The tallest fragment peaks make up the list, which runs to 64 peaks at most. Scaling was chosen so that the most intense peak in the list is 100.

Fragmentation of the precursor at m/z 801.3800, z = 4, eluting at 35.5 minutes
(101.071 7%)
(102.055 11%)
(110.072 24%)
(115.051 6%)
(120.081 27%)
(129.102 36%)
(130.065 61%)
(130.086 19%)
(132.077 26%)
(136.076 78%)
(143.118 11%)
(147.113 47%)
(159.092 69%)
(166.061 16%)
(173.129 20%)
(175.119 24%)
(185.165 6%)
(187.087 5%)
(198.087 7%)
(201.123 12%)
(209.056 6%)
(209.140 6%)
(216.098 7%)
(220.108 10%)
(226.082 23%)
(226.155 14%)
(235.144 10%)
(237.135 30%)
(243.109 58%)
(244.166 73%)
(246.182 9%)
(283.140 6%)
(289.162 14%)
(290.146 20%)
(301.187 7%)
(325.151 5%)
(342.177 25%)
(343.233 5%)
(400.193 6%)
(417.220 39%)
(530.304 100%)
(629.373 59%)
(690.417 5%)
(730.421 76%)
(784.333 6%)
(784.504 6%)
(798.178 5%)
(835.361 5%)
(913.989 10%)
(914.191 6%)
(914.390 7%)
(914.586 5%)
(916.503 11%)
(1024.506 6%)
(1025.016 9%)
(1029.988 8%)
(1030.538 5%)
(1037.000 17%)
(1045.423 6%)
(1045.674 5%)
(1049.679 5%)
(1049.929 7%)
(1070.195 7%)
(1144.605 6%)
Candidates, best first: {"PDSSVKPYRVYC(+57.02)DM(+15.99)NTENGGWTVIQNR": "fairly confident"}
Mods: carbamidomethylation on C12 and oxidation on M14
Elemental formula: C136H208N40O46S2
Share of listed intensity explained: 39%
Backbone bonds with an ion: 8 of 26
Source protein: Fibrinogen beta chain (FGB, P02675)
Protein positions: 259-285
Observed mass: 3201.491 Da
Peak identities:
(101.071 7%) "imm Q"
(102.055 11%) "imm E"
(110.072 24%) "n/a"
(115.051 6%) "n/a"
(120.081 27%) "n/a"
(129.102 36%) "n/a"
(130.065 61%) "n/a"
(130.086 19%) "n/a"
(132.077 26%) "n/a"
(136.076 78%) "imm Y"
(143.118 11%) "n/a"
(147.113 47%) "n/a"
(159.092 69%) "imm W"
(166.061 16%) "n/a"
(173.129 20%) "n/a"
(175.119 24%) "y1"
(185.165 6%) "n/a"
(187.087 5%) "n/a"
(198.087 7%) "n/a"
(201.123 12%) "n/a"
(209.056 6%) "n/a"
(209.140 6%) "n/a"
(216.098 7%) "n/a"
(220.108 10%) "n/a"
(226.082 23%) "n/a"
(226.155 14%) "n/a"
(235.144 10%) "n/a"
(237.135 30%) "n/a"
(243.109 58%) "n/a"
(244.166 73%) "n/a"
(246.182 9%) "n/a"
(283.140 6%) "n/a"
(289.162 14%) "y2"
(290.146 20%) "n/a"
(301.187 7%) "n/a"
(325.151 5%) "n/a"
(342.177 25%) "n/a"
(343.233 5%) "n/a"
(400.193 6%) "y3-NH3"
(417.220 39%) "y3"
(530.304 100%) "y4"
(629.373 59%) "y5"
(690.417 5%) "n/a"
(730.421 76%) "y6"
(784.333 6%) "n/a"
(784.504 6%) "n/a"
(798.178 5%) "n/a"
(835.361 5%) "n/a"
(913.989 10%) "n/a"
(914.191 6%) "n/a"
(914.390 7%) "n/a"
(914.586 5%) "n/a"
(916.503 11%) "y7"
(1024.506 6%) "n/a"
(1025.016 9%) "n/a"
(1029.988 8%) "n/a"
(1030.538 5%) "b9"
(1037.000 17%) "n/a"
(1045.423 6%) "n/a"
(1045.674 5%) "n/a"
(1049.679 5%) "n/a"
(1049.929 7%) "n/a"
(1070.195 7%) "n/a"
(1144.605 6%) "n/a"

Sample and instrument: Species sampled: Homo sapiens. Conditions of this sample: material: blood plasma; clinical group: obesity; extract: undepleted plasma digest. Spectra were acquired by HCD fragmentation.